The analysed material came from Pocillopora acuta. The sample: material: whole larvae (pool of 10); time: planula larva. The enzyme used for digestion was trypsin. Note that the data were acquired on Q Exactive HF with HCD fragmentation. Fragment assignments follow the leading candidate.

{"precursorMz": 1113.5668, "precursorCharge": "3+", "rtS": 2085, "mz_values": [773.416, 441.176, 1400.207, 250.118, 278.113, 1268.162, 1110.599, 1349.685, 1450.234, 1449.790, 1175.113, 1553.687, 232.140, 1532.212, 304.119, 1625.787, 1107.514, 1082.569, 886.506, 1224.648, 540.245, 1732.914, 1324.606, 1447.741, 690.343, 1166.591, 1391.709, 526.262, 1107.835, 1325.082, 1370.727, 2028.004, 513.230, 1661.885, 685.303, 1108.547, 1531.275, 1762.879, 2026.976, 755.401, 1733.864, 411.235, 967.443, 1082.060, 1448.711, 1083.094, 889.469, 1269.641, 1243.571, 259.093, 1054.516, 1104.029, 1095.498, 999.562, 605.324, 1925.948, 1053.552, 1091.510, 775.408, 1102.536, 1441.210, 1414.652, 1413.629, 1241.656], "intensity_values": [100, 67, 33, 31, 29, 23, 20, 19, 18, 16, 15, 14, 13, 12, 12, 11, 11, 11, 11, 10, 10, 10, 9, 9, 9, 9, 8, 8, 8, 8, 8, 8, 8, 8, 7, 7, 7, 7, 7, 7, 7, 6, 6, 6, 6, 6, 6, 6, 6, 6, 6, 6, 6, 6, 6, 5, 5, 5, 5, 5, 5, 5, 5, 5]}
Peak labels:
a2 250.12
b2 278.11
internal PANK 411.24
b3 441.18
internal PANKD 526.26
b4 540.25
y5 605.32
y7-H2O 755.40
y7 773.42
y8 886.51
y18++ 1053.55
y19++ 1082.06
y19++ isotope 1082.57
y20++ 1110.60
y21-NH3++ 1166.59
y21++ 1175.11
y22++ 1224.65
y23++ 1268.16
y24++ 1349.69
y12 1370.73
y25-NH3++ 1391.71
y25++ 1400.21
y26-NH3++ 1441.21
y27++ 1531.28
y14 1661.89
y15 1732.91
Interpretation: NYYVTYSVEGGPYLAYKENQLIPANKDTK, 0.90
Calculated mass: 3337.6507 Da | Matched intensity: 61% | Bonds covered: 16 of 28 | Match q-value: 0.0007 | Residues whose order the peaks leave open: N1-Y2, P12-L14, Y16-K17, E18-L21, P23-A24, N25-K29